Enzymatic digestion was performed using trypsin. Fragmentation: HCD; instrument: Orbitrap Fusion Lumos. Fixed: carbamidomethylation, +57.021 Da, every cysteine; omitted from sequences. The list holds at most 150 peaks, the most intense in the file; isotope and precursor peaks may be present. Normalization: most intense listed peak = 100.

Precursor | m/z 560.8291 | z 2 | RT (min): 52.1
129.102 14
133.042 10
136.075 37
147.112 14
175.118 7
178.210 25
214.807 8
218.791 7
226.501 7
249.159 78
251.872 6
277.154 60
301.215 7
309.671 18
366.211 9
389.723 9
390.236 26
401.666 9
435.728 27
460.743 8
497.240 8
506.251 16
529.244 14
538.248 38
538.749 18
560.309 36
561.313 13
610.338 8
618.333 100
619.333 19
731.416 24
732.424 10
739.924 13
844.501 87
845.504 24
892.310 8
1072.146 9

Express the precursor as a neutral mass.
In daltons, 1119.644, from (m/z − 1.00728) × 2.

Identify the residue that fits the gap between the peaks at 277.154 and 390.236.
For a gap of 113.082, the match is leucine or isoleucine (L/I), with residue mass 113.084.

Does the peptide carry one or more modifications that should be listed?
No, there is none to report.

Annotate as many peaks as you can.
y1 +R = 175.12, y5 = 618.33, y5(2+) = 309.67, y6 +L = 731.42, y6(2+) = 366.21, y7 +L = 844.50, b2 +YI = 277.15, b3 +L = 390.24, a2 = 249.16, imm(Y) = 136.08, y5 M+1 = 619.33, y6 M+1 = 732.42, y7 M+1 = 845.50

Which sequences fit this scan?
* YILLPQAFR | 0.95